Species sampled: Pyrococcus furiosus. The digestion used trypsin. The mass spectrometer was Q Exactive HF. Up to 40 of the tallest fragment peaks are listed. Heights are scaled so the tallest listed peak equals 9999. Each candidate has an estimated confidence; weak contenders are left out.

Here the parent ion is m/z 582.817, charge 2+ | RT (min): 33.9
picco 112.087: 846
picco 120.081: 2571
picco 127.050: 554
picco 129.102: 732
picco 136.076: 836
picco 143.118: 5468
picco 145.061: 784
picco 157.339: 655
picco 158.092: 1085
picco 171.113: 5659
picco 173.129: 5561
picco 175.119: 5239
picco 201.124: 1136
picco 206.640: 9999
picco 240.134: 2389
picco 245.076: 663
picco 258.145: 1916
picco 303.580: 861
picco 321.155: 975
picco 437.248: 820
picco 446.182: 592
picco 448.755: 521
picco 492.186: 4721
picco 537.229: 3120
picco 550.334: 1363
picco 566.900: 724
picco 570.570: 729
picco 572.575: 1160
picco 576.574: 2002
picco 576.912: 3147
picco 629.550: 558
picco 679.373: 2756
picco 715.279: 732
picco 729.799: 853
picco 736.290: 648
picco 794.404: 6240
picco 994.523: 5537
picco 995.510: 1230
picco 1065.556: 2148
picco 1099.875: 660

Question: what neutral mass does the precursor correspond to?
1163.619 Da, the result of (m/z minus 1.00728) times 2.

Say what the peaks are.
175.119,y1 +R
437.248,y3 +VY
550.334,y4 +I
679.373,y5 +E
794.404,y6 +D
994.523,y8 +SI
1065.556,y9 +A
171.113,b2 +VA
258.145,b3 +S
158.092,y1-NH3
321.155,y2-NH3
240.134,b3-H2O
143.118,a2
173.129,internal-SI-CO
201.124,internal-SI
245.076,internal-DE
112.087,R-NH3 immonium
136.076,Y immonium

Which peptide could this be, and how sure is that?
VASIDEIVYR (prob. 99%)

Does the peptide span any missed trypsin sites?
There are none.

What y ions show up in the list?
y1, y3, y4, y5, y6, y8 and y9.

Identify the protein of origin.
Coenzyme A biosynthesis bifunctional protein CoaBC (coaBC, E7FHA4), residues 174 to 183.

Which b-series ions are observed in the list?
b2 and b3.